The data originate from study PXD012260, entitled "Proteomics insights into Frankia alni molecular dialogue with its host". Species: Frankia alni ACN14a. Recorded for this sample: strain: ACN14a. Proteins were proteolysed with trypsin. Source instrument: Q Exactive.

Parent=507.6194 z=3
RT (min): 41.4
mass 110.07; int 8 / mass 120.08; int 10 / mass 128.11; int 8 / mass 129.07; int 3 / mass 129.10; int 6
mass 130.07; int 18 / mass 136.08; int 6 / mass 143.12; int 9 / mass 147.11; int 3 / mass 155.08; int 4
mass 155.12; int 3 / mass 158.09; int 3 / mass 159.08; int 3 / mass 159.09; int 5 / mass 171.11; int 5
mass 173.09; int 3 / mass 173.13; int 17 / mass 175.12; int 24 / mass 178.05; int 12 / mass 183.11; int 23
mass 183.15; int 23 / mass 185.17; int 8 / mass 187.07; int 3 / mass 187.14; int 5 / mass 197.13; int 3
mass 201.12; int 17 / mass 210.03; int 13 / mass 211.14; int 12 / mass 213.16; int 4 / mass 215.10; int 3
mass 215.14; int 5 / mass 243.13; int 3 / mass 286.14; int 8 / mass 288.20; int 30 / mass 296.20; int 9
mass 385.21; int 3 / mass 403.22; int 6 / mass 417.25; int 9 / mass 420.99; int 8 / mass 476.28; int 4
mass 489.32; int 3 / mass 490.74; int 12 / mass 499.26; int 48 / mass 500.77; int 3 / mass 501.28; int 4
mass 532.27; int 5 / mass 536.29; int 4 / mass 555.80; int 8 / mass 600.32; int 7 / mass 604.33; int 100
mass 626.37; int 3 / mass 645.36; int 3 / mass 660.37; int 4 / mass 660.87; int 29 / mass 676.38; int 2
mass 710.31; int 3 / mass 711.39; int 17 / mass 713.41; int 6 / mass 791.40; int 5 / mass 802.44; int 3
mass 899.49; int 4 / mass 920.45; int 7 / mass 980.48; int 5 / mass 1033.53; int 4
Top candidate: VTLPLPPRDDEIR
Estimated confidence: 0.99
Competing matches: nothing close
Mods: none
Calculated mass: 1519.8358 Da
Intensity explained: 66%
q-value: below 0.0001
Species: Frankia alni
Measured neutral mass: 1519.836 Da
Order not shown by the fragments: P6-D9
Annotation: {"y1": 175.12, "y2": 288.20, "y3": 417.25, "y4": 532.27, "y8++": 499.26, "y9++": 555.80, "y10++": 604.33, "y10+++": 403.22, "y11++": 660.87, "y12++": 711.39, "b2": 201.12, "y1-NH3": 158.09, "y8-NH3": 980.48, "y8-NH3++": 490.74, "b2-H2O": 183.11, "b3-H2O": 296.20, "a2": 173.13, "internal LP-CO": 183.15, "internal TL-CO": 187.14, "internal TL-H2O": 197.13, "internal LP": 211.14, "internal TL": 215.14, "internal EI": 243.13, "internal PLPPRD": 676.38, "internal PPRDDE": 710.31}